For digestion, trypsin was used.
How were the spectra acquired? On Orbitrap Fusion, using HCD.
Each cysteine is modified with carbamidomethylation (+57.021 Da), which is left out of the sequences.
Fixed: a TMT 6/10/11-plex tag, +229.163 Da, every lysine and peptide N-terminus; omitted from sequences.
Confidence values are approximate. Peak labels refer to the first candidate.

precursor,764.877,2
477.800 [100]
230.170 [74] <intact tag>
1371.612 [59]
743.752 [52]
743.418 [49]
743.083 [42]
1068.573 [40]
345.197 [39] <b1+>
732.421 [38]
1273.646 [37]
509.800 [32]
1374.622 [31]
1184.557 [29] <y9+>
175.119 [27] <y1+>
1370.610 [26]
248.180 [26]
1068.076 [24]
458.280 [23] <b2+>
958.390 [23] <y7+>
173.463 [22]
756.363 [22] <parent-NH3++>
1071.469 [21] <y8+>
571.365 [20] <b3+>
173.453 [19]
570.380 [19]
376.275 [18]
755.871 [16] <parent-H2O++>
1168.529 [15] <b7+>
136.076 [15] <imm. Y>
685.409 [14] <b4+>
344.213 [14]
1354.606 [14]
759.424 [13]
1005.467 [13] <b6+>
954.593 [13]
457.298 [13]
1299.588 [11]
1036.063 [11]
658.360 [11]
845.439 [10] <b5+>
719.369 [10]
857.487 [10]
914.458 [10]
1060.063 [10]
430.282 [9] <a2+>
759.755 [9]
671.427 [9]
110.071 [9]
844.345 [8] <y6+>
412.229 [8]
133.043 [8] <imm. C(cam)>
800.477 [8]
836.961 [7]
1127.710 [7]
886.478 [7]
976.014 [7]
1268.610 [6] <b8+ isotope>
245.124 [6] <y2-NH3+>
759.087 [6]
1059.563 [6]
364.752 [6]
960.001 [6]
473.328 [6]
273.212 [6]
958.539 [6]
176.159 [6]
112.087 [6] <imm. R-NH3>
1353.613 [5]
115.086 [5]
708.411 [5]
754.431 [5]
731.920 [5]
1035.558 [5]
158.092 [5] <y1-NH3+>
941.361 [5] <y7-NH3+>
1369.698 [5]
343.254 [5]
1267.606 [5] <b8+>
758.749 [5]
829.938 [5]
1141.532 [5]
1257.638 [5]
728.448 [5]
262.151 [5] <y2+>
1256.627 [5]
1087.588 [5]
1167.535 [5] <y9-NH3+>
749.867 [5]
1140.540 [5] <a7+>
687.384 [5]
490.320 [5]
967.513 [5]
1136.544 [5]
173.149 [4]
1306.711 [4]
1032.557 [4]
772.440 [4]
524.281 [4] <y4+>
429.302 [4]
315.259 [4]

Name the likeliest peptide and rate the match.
{"DLINCCYVSR": "firm, 99%"}

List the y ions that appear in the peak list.
y1, y2, y4, y6, y7, y8 and y9.

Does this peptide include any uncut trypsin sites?
No missed sites.